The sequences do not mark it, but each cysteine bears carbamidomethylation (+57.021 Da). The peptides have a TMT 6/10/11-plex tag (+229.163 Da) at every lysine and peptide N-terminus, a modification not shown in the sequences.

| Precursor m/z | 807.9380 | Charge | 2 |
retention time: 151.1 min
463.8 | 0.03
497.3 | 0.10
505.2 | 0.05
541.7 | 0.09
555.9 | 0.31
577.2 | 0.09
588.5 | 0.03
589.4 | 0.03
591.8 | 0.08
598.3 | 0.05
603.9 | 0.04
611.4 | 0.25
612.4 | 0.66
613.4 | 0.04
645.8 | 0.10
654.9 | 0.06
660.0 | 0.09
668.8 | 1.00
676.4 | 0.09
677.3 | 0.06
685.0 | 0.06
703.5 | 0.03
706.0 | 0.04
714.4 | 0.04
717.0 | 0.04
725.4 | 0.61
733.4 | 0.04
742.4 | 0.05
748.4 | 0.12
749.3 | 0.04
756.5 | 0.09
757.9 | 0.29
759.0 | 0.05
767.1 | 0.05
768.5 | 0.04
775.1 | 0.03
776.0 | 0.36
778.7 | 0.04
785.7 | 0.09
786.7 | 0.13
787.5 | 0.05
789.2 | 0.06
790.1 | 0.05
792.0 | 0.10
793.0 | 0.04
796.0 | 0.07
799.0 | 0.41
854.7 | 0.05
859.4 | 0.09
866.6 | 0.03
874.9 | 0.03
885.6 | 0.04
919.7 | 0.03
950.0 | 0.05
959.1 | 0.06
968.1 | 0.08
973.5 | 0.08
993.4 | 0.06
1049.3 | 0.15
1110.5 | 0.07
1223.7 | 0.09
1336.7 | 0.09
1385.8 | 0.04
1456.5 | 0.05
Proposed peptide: IVTGGSDNHLILM(+15.99)
Certainty: good
Runners-up: none
Mods: oxidation on M13
Precursor mass error: -2.2 ppm
Matched intensity: 48%
Backbone bonds with an ion: 6 of 12
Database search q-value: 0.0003
Taxon: Rattus norvegicus
Termini: one end was not made by the enzyme
Order not shown by the fragments: I1-D7
Ions assigned:
505.2,y(4)
555.9,b(9)++
612.4,b(10)++
668.8,b(11)++
725.4,b(12)++
756.5,y(6)
799.0,precursor-H2O++
859.4,b(7)
973.5,b(8)
1110.5,b(9)
1223.7,b(10)
1336.7,b(11)

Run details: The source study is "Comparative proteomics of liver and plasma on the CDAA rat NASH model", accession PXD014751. This sample is of Rattus norvegicus origin. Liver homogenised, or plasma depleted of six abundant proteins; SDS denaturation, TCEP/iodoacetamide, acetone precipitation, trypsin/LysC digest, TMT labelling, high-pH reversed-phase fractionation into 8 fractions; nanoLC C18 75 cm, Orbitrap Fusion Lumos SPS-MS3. The sample: strain: Han Wistar (RjHan:WI); time: 12 weeks on diet; diet: CDAA and CSAA animals mixed in one TMT plex. Digestion was done with trypsin. The measurements used Orbitrap Fusion Lumos as the mass spectrometer and CID for fragmentation. Low-resolution MS/MS; allow 0.5 m/z on fragment masses.